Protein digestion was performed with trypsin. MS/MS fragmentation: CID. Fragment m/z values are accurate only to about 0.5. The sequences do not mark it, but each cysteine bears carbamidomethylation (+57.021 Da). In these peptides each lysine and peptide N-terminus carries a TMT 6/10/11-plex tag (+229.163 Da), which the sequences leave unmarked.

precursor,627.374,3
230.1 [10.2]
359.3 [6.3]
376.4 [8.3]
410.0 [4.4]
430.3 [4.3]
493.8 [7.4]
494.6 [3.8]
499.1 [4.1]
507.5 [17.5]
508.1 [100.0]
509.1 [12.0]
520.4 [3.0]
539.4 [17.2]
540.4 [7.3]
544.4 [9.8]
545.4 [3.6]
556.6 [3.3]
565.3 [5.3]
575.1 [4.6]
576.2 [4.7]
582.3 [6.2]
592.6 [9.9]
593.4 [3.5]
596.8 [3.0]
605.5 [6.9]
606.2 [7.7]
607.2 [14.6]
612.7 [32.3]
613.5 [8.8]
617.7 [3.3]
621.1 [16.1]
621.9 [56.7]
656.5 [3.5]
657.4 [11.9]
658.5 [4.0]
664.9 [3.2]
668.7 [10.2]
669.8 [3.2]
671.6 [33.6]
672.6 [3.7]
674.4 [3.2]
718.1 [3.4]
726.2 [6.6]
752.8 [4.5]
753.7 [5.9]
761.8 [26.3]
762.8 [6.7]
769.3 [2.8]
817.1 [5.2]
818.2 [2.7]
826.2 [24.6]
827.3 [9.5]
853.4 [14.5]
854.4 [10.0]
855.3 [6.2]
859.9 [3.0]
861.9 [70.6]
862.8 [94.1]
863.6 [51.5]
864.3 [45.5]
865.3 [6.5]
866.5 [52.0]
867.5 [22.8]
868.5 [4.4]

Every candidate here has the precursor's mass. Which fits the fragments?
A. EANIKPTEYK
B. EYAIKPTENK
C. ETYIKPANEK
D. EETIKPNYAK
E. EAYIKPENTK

Which one? A, EANIKPTEYK. Matched b and y ions per candidate: 17 for A, 6 for B, 4 for C, 4 for D and 8 for E.

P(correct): 0.99
Ion assignments: 376.4 = y1 +K | 539.4 = y2 +Y | 866.5 = y5 +PTE | 612.7 = y6^2 +K | 726.2 = y8^2 +NI | 761.8 = y9^2 +A | 430.3 = b2 +EA | 544.4 = b3 +N | 657.4 = b4 +I | 508.1 = b5^2 +K | 556.6 = b6^2 +P | 607.2 = b7^2 +T | 671.6 = b8^2 +E | 540.4 = y2 13C | 545.4 = b3 13C | 658.5 = b4 13C | 867.5 = y5 13C